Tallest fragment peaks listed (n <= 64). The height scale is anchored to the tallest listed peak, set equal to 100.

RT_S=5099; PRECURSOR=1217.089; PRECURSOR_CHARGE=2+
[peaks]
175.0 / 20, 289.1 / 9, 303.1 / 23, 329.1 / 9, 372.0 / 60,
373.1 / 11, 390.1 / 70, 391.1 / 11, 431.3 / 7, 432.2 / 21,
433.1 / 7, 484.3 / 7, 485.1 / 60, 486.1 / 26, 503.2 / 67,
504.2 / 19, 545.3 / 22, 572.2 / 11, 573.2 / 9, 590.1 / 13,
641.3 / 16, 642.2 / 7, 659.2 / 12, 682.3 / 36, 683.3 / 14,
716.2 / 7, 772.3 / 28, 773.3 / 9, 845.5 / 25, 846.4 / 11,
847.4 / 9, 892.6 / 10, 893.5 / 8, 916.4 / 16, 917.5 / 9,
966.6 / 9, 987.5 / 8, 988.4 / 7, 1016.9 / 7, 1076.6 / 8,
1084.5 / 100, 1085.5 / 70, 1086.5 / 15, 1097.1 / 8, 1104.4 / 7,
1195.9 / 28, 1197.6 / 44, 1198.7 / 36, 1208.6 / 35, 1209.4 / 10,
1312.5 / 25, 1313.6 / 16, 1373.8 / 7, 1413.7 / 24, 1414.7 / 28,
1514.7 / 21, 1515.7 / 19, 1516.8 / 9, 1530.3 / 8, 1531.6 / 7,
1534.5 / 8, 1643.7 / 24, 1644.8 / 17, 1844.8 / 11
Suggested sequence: (+43.01)-MNTISSLETTDLPAAYHIEQR [probable, 90%]
Formula: C103H165N29O37S
Explained intensity: 74%
Measured neutral mass: 2432.163 Da
Fragment ions:
- 175.0: b1 or y1
- 289.1: b2
- 303.1: y2
- 372.0: b3-H2O
- 390.1: b3
- 391.1: b3 M+1
- 432.2: y3
- 433.1: y3 M+1
- 485.1: b4-H2O
- 503.2: b4
- 504.2: b4 M+1
- 545.3: y4
- 572.2: b5-H2O
- 590.1: b5
- 659.2: b6-H2O
- 682.3: y5
- 683.3: y5 M+1
- 772.3: b7-H2O
- 845.5: y6
- 846.4: y6 M+1
- 916.4: y7
- 917.5: y7 M+1
- 987.5: y8
- 1084.5: y9
- 1085.5: y9 M+1
- 1104.4: b10-NH3
- 1197.6: y10
- 1198.7: y10 M+1
- 1312.5: y11
- 1313.6: y11 M+1
- 1413.7: y12
- 1514.7: y13
- 1515.7: y13 M+1
- 1643.7: y14
- 1644.8: y14 M+1

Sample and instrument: Digestion enzyme: trypsin. The instrument was Orbitrap Fusion, and the fragmentation method was HCD. Fragments were measured at unit resolution, so match them within 0.5 m/z.